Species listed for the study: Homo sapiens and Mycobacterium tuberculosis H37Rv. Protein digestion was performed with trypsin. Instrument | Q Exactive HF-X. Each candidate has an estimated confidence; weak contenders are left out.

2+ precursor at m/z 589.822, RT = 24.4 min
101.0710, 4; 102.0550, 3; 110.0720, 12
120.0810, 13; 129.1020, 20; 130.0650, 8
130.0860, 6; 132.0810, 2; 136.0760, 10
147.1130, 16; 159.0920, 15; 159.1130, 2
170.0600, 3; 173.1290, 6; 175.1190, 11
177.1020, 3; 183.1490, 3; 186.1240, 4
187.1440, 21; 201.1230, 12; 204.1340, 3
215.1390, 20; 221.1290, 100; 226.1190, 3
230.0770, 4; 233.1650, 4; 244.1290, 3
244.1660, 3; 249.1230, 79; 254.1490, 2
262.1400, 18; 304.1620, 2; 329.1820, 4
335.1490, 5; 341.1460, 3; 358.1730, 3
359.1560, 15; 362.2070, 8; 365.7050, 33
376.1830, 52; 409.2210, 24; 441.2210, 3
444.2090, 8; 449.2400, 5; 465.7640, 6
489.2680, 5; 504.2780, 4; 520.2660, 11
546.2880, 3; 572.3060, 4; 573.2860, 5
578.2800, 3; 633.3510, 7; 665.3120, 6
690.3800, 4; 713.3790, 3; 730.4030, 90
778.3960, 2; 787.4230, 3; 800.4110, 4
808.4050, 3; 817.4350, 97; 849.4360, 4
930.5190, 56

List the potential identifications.
* TFISPIK(cam)C(cam)R - 90%

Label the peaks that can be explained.
175.1190 y1+, 335.1490 y2+, 520.2660 y3+, 633.3510 y4+, 730.4030 y5+, 365.7050 y5++, 817.4350 y6+, 409.2210 y6++, 930.5190 y7+, 465.7640 y7++, 249.1230 b2+, 362.2070 b3+, 449.2400 b4+, 546.2880 b5+, 713.3790 y5-NH3+, 800.4110 y6-NH3+, 221.1290 a2+, 173.1290 IS-CO internal, 201.1230 IS internal, 120.0810 immonium F

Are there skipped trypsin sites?
No, none.

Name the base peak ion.
It is a2+ at m/z 221.1290: the first 2 residues (TF), charge 1+, minus CO.